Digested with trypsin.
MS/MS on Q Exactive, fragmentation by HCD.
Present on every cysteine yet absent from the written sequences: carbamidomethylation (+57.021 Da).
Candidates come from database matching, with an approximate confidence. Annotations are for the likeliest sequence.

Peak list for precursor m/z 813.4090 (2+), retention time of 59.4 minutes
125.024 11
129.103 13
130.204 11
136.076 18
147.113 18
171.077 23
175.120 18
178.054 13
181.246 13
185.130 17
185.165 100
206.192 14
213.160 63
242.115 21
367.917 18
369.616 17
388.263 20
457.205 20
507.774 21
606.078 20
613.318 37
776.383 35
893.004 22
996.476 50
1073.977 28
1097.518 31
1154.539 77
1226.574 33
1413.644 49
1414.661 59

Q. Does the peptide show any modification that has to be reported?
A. Modifications to report: none.

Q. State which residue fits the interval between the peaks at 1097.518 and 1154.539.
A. Difference 57.021, in line with glycine (G) (residue mass 57.021).

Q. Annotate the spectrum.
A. y1 = 147.11, y5 = 613.32, y6 = 776.38, y8 = 996.48, y9 = 1097.52, y10 = 1154.54, y13 = 1413.64, b2 = 213.16, y1-H2O = 129.10, a2 = 185.17, immonium Y = 136.08

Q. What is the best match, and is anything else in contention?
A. LVSTAGTGYYYTTTK, probability 99%

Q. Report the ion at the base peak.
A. m/z 185.165 represents a2, namely the first 2 residues (LV), charge 1+, minus CO.

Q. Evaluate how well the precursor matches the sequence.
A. +3.1 ppm, based on a calculated m/z of 813.4065.

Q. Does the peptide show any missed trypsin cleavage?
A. None present.

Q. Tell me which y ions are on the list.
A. y1, y5, y6, y8, y9, y10 and y13.